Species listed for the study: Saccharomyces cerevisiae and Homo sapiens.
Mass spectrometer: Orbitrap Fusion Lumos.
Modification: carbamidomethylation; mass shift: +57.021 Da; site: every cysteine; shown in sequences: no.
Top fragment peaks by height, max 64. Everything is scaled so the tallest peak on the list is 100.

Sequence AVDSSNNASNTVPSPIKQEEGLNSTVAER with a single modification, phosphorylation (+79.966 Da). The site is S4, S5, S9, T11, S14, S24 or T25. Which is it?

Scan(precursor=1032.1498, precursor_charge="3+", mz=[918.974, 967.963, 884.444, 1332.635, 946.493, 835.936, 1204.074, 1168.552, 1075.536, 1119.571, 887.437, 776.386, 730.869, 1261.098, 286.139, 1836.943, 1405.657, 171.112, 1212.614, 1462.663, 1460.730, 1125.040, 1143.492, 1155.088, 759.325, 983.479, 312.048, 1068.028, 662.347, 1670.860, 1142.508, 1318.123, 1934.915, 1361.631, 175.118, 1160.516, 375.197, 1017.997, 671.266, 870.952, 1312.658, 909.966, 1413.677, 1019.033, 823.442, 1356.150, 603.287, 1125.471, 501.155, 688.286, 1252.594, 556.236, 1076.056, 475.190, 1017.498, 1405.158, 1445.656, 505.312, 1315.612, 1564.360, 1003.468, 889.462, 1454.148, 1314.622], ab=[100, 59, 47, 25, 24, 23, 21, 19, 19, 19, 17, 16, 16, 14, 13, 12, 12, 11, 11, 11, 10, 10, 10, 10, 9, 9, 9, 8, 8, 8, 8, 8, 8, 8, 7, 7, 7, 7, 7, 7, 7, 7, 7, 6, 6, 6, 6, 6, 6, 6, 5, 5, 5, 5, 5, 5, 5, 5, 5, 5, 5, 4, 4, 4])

y(17) 2+ at 967.963, b(12) at 1160.516 and y(17) at 1934.915: consistent with S14, not with T11. Modification at S14 explains y(17) 2+ at 967.963, y(19) 2+ at 1068.028 and y(20) 2+ at 1125.040; modification at S9 does not. Ion(s) y(17) 2+ at 967.963, y(21) 2+ at 1168.552 and y(22) 2+ at 1204.074: match for S14, no match for S5. Answer: S14 (AVDSSNNASNTVPS[Phospho]PIKQEEGLNSTVAER).

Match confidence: 0.99
Fragment annotation: 918.974 = y(17)-H3PO4 2+, 967.963 = y(17) 2+, 1332.635 = y(12), 946.493 = y(9), 835.936 = y(15) 2+, 1204.074 = y(22) 2+, 1168.552 = y(21) 2+, 1075.536 = y(10), 1119.571 = y(21)-H3PO4 2+, 776.386 = y(7), 730.869 = y(13) 2+, 1261.098 = y(23) 2+, 286.139 = b(3), 1836.943 = y(17)-H3PO4, 1405.657 = y(26) 2+ M+1, 171.112 = b(2), 1462.663 = y(27) 2+, 1460.730 = y(13), 1125.040 = y(20) 2+, 1143.492 = b(12)-NH3, 1155.088 = y(22)-H3PO4 2+, 759.325 = b(8), 1068.028 = y(19) 2+, 662.347 = y(6), 1670.860 = y(15), 1142.508 = b(12)-H2O, 1318.123 = y(24) 2+, 1934.915 = y(17), 1361.631 = y(25) 2+, 175.118 = y(1), 1160.516 = b(12), 375.197 = y(3), 1017.997 = y(18) 2+ M+1, 671.266 = b(7)-NH3, 1413.677 = y(27)-H3PO4 2+, 1019.033 = y(19)-H3PO4 2+, 1356.150 = y(26)-H3PO4 2+, 603.287 = int PS[Phospho]PIK, 688.286 = b(7), 1252.594 = y(23)-NH3 2+, 556.236 = b(6)-H2O, 1076.056 = y(20)-H3PO4 2+, 475.190 = int PS[Phospho]PI, 1017.498 = y(18) 2+, 1405.158 = y(26) 2+, 1315.612 = y(12)-NH3, 1454.148 = y(27)-NH3 2+, 1314.622 = y(12)-H2O